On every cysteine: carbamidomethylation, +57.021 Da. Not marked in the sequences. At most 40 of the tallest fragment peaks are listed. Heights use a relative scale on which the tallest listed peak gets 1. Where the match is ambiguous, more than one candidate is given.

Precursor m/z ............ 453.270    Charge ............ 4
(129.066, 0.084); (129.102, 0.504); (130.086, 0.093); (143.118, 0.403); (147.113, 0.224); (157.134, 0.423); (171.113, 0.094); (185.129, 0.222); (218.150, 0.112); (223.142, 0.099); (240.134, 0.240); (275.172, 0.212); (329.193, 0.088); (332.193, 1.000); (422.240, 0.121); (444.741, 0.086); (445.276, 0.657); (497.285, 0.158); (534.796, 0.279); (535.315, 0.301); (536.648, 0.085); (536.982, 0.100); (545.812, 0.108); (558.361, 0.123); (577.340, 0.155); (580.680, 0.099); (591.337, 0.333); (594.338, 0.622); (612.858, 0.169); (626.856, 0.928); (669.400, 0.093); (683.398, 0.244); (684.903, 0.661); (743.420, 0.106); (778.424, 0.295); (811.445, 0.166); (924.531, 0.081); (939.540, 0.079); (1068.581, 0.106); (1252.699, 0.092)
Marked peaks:
| m/z | ion |
|---|---|
| 147.113 | y1 |
| 218.150 | y2 |
| 275.172 | y3 |
| 332.193 | y4 |
| 445.276 | y5 |
| 223.142 | y5²⁺ |
| 558.361 | y6 |
| 684.903 | y13²⁺ |
| 185.129 | b2 |
| 1068.581 | b9 |
| 534.796 | b9²⁺ |
| 591.337 | b10²⁺ |
| 1252.699 | b11 |
| 626.856 | b11²⁺ |
| 683.398 | b12²⁺ |
| 129.102 | y1-H2O |
| 130.086 | y1-NH3 |
| 157.134 | a2 |
| 129.066 | internal GA |
| 143.118 | internal LG-CO |
| 171.113 | internal LG |
Suggested sequence: ALEKPERPFLAILGGAK (99%)
Mods: none | Formula: C84H140N22O22 | Matched intensity: 69% | Backbone bonds with an ion: 10 of 16 | Neutral mass: 1809.051 Da | Residues whose order the peaks leave open: A1-L2, E3-K4, P5-F9

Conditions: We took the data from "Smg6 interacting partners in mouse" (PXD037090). Derived from Mus musculus. Protease used: trypsin. Data were collected with HCD fragmentation on LTQ Orbitrap Elite.